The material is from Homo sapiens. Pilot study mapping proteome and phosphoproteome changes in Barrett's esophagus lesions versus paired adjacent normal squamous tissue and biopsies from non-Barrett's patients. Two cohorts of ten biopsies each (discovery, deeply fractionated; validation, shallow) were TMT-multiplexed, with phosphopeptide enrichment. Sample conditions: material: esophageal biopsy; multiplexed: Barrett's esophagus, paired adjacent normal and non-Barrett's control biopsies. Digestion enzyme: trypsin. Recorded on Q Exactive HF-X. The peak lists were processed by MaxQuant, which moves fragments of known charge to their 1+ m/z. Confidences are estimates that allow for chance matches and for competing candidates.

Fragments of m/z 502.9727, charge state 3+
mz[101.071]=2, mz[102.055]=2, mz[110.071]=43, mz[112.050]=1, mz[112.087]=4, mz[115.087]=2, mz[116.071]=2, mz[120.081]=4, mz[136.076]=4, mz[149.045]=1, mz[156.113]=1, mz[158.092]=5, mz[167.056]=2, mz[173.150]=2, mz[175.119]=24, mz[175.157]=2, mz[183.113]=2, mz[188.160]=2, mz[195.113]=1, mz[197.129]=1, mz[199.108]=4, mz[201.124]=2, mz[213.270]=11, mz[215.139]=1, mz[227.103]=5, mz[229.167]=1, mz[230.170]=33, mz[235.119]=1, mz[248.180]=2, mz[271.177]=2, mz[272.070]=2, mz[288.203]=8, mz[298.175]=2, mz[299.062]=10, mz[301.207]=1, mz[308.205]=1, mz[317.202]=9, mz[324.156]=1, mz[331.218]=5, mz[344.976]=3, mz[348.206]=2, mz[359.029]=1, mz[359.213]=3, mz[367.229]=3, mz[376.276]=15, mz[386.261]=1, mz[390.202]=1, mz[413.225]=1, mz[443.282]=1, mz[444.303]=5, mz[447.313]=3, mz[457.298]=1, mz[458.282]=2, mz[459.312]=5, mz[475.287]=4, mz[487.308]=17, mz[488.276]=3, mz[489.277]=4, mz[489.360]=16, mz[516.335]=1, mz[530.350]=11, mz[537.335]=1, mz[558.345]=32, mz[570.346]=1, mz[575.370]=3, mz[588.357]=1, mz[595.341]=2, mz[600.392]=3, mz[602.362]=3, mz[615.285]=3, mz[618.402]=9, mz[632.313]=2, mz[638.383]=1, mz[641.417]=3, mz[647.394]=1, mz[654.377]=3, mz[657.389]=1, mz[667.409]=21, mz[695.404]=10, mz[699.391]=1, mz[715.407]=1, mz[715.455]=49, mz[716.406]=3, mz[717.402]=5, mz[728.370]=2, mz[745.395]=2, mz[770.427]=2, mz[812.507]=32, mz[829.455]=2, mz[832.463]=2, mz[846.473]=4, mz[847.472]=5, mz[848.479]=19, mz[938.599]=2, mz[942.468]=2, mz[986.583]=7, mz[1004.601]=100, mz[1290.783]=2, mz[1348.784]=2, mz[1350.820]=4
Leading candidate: [Acetyl]-SK[TMT6plex]AHPPELK[TMT6plex] - 99%
Chemical formula: C63[13C]8H117N15[15N]2O18; Intensity explained: 46%; Observed mass: 1505.896 Da; Stretches of unproven order: S1-K2
Ions assigned:
715.455 → y4
110.071 → imm(H)
230.170 → cleaved tag
558.345 → b3
812.507 → y5
667.409 → a4
487.308 → b2
489.360 → y2
376.276 → y1
530.350 → a3
695.404 → b4
618.402 → y3
459.312 → a2
475.287 → y6++
600.392 → y3-H2O
348.206 → b4++
102.055 → a1
324.156 → internal PPE